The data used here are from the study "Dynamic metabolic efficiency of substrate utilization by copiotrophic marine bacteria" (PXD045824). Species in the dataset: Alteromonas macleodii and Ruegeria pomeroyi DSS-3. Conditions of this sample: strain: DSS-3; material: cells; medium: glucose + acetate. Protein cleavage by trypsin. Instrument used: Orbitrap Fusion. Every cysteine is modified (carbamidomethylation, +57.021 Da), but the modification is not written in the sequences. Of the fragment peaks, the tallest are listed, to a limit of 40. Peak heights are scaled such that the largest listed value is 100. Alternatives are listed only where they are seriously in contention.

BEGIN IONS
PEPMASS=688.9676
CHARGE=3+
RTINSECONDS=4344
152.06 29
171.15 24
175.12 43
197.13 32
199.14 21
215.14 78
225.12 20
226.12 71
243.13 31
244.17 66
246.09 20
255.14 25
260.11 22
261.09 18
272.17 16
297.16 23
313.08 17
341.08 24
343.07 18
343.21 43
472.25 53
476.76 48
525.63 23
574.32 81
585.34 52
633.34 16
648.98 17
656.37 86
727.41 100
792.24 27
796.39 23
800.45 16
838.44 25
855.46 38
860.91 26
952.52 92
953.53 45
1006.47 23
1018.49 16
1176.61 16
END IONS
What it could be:
1. MECCGPGYASPQAAIEAPR: 99%
Modified residues: only the fixed ones
Elemental formula: C85H133N25O29S3
Calculated monoisotopic mass: 2063.8863 Da
Error: -2.6 ppm
Bonds covered: 11 of 18
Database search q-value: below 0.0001
Source protein: Selenium-binding protein, putative (SPO2378, Q5LQV6)
Location: 1-19
Species: Ruegeria pomeroyi
Observed mass: 2063.881 Da
Assigned peaks: {"y7": 727.41, "y9": 952.52, "y6": 656.37, "internal-IE-CO": 215.14, "internal-PQ": 226.12, "y4": 472.25, "y5": 585.34, "y9^2+": 476.76, "y3": 343.21, "y1": 175.12, "y8": 855.46, "internal-IE": 243.13, "b7": 792.24, "y8-NH3": 838.44, "y2-NH3": 255.14, "internal-PQA": 297.16, "internal-IE-H2O": 225.12, "b2": 261.09, "y2": 272.17}